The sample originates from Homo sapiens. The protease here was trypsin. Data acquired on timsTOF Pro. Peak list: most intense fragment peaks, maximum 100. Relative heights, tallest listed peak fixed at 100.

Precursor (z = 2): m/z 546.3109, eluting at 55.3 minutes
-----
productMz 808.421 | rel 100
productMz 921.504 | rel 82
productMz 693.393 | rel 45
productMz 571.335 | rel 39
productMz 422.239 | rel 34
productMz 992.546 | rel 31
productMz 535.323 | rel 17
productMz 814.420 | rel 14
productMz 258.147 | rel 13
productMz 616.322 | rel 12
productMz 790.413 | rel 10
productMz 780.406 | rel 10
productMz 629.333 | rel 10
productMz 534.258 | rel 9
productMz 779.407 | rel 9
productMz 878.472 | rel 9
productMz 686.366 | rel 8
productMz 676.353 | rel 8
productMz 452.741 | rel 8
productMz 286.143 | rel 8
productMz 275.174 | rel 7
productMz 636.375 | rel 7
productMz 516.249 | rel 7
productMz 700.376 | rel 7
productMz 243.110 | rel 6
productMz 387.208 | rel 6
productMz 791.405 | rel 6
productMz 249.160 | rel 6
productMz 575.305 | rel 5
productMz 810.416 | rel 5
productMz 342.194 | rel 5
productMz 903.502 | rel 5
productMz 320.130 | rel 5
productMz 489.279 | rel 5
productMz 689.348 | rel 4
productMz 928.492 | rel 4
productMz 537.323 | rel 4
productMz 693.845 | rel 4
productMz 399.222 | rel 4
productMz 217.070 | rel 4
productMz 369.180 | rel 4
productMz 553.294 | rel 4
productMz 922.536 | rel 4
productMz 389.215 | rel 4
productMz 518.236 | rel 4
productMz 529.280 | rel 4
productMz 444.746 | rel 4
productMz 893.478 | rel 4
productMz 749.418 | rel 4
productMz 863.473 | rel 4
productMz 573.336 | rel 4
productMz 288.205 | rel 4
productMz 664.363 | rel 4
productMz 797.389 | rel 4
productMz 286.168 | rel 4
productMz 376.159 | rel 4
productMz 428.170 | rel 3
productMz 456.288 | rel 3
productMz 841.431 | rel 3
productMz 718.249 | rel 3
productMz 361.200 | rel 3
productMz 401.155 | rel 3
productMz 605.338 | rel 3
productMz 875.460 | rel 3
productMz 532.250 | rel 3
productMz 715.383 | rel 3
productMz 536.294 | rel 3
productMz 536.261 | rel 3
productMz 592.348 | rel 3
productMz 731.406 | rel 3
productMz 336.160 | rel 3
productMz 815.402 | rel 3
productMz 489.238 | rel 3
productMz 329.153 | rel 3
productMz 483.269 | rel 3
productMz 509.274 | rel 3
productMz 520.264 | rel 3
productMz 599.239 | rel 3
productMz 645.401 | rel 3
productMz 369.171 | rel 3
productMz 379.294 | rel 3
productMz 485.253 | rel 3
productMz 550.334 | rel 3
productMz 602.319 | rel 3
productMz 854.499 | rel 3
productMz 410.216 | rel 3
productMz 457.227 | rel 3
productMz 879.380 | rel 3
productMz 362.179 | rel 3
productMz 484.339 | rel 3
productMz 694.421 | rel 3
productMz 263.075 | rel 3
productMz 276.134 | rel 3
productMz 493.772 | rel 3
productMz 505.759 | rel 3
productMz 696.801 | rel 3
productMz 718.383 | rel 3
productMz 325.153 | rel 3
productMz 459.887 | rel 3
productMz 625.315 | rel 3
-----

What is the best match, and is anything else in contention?
VALDGTLFQK (confidence 0.99)

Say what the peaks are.
- y2, 275.174
- y3, 422.239
- y4, 535.323
- y5, 636.375
- y6, 693.393
- y7, 808.421
- y8, 921.504
- y9, 992.546
- b4, 399.222
- y2-NH3, 258.147
- y7-H2O, 790.413
- y8-H2O, 903.502
- y8-NH3^2, 452.741
- FQ internal, 276.134
- LFQ internal, 389.215

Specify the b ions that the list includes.
b4.

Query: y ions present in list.
y2, y3, y4, y5, y6, y7, y8 and y9.